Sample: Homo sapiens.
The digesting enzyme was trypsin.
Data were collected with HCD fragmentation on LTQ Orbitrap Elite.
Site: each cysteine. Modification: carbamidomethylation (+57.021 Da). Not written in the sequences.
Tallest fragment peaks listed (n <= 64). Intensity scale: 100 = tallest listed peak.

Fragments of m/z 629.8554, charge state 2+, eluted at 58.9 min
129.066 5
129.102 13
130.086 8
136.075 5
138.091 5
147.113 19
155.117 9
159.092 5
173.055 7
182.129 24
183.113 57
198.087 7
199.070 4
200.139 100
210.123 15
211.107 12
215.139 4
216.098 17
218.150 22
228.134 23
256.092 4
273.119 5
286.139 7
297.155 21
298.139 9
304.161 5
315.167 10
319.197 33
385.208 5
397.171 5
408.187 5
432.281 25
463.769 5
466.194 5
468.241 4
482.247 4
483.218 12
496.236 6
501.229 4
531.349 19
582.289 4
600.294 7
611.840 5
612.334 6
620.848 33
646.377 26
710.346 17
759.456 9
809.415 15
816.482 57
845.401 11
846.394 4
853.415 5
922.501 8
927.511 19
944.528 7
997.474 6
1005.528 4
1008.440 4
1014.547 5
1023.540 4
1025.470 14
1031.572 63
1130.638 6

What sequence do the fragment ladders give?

For precursor m/z 629.8554 and charge 2+: neutral mass 1257.696 Da.

y series, C-terminal residue first, counted from water plus a proton (19.018):
y1 147.113: +128.095 = K
y2 218.150: +71.037 = A
y3 319.197: +101.047 = T
y4 432.281: +113.084 = L/I
y5 531.349: +99.068 = V
y6 646.377: +115.028 = D
y7 759.456: +113.079 = L/I
y8 816.482: +57.026 = G
y10 1031.572: +215.090 = perhaps N + T, or Q + S (order unknown)
y11 1130.638: +99.066 = V
Mass difference, last y ion to MH+: 128.07 = Q

Starting from a proton (1.007), the b series reads from the N-terminus:
b2 228.134: +227.127 = perhaps A + R, or L/I + N, or Q + V (order unknown)
b3 315.167: +87.033 = S

Joining the ladders at b 315.167 and y 816.482: 128.06 = Q

The sequence assigned to this spectrum is QVSQGLDVLTAK, and its computed mass is 1257.693 Da. Caveat: nothing in these steps tells L from I.

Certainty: high
Identified fragments: 147.113 is y(1) +K, 218.150 is y(2) +A, 319.197 is y(3) +T, 432.281 is y(4) +L, 531.349 is y(5) +V, 646.377 is y(6) +D, 759.456 is y(7) +L, 816.482 is y(8) +G, 1031.572 is y(10) +SQ, 1130.638 is y(11) +V, 228.134 is b(2) +QV, 315.167 is b(3) +S, 129.102 is y(1)-H2O, 130.086 is y(1)-NH3, 927.511 is y(9)-NH3, 463.769 is y(9)-H2O^2, 1014.547 is y(10)-NH3, 210.123 is b(2)-H2O, 211.107 is b(2)-NH3, 297.155 is b(3)-H2O, 298.139 is b(3)-NH3, 483.218 is b(5)-NH3, 710.346 is b(7)-H2O, 809.415 is b(8)-H2O, 922.501 is b(9)-H2O, 1023.540 is b(10)-H2O, 200.139 is a(2), 620.848 is parent-H2O^2, 198.087 is int. SQ-H2O, 215.139 is int. LT, 216.098 is int. SQ, 273.119 is int. SQG, 286.139 is int. GLD, 385.208 is int. GLDV